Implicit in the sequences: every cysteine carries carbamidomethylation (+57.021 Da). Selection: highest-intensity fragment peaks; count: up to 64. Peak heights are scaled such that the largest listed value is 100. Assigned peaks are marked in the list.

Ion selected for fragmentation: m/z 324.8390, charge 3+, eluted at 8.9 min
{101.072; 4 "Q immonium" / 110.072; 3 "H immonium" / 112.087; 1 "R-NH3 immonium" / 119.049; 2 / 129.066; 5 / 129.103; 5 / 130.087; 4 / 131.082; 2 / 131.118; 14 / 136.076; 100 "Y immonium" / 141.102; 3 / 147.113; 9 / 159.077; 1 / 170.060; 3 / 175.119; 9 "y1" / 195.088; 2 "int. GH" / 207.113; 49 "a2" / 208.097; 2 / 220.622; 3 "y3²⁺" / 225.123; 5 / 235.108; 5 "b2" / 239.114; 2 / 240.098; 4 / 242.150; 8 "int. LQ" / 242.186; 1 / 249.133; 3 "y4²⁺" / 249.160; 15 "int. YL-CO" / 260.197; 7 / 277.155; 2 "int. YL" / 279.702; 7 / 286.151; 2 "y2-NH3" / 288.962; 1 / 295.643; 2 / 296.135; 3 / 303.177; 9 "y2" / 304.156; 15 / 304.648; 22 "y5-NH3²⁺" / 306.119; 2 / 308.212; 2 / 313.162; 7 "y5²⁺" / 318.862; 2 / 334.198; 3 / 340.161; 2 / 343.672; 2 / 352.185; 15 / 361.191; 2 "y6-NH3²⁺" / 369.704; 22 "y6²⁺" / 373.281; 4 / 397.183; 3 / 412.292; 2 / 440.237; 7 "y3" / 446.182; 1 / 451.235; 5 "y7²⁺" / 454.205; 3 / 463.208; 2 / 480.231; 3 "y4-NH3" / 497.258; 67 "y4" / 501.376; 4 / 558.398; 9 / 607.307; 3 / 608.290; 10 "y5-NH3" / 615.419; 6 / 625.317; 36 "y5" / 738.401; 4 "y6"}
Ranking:
  AYLQGHQR 99%
Chemical formula: C42H65N15O12
Calculated mass: 971.4937 Da
Mass error: +1.5 ppm
Backbone bonds with an ion: 7 of 7
Taxon: Homo sapiens
Order not fixed by the main ion series: none

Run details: Taxonomy: Homo sapiens. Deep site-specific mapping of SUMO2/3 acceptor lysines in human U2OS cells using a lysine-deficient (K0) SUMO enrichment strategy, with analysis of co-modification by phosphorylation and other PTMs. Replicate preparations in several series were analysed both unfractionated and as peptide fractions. The sample: strain: U2OS; material: cells; method: Q Exactive HF; fraction: F2. Protease: trypsin. Fragmentation method: HCD.